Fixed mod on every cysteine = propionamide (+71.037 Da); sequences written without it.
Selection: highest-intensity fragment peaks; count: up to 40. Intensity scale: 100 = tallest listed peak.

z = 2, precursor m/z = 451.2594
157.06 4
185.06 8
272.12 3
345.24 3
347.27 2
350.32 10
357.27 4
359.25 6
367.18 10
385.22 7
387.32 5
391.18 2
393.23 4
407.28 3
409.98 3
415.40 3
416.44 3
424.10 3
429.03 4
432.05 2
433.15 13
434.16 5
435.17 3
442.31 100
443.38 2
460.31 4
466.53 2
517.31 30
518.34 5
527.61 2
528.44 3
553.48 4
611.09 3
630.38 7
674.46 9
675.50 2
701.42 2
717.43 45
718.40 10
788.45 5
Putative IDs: {"IASLGDLGR": "confident, 99%"}
PTMs: none
Error: +1.5 ppm
Bonds covered: 6 of 8
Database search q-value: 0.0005
Order taken from the database: L7-R9
Ions assigned: 185.06 b(2) | 272.12 b(3) | 345.24 y(3) | 350.32 y(7)-H2O 2+ | 357.27 a(4) | 359.25 y(7) 2+ | 367.18 b(4)-H2O | 385.22 b(4) | 460.31 y(4) | 517.31 y(5) | 518.34 y(5) M+1 | 630.38 y(6) | 717.43 y(7) | 718.40 y(7) M+1 | 788.45 y(8)

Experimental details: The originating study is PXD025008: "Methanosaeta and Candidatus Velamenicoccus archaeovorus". Conditions of this sample: run type: fraction series; organism: Methanosaeta and Candidatus Velamenicoccus archaeovorus (enrichment culture); material: cells; medium: methanogenic medium with limonene as carbon source; fraction: gel slice 01. Protein digestion was performed with trypsin. These are CID spectra acquired on LTQ Orbitrap Velos. Fragments were measured at unit resolution, so match them within 0.5 m/z.